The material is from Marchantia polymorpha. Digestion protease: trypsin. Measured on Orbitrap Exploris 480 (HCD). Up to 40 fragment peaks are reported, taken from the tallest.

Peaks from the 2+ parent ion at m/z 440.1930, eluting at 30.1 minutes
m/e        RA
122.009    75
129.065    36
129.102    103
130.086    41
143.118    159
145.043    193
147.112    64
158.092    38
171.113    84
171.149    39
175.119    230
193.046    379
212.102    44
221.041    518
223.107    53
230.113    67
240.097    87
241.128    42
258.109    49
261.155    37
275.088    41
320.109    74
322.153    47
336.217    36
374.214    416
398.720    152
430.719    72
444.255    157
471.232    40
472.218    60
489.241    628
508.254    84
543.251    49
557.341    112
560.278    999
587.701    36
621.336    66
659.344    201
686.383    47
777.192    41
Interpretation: C(mmts)AVADGAAR
How sure: near certain, 99%
Formula: C33H58N12O12S2
Precursor mass error: -2.7 ppm
Bond coverage: 5 of 8
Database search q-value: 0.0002
Protein match: Uncharacterized protein (AXG93_399s1250, A0A176WL04)
Location: 775-783
Measured neutral mass: 878.371 Da
Ion assignments: 122.01 = a1; 129.07 = int GA; 143.12 = int AV-CO; 158.09 = y1-NH3; 171.11 = int AV; 175.12 = y1; 193.05 = a2; 221.04 = b2; 320.11 = b3; 374.21 = y4; 471.23 = y5-H2O; 472.22 = y5-NH3; 489.24 = y5; 543.25 = y6-NH3; 560.28 = y6; 659.34 = y7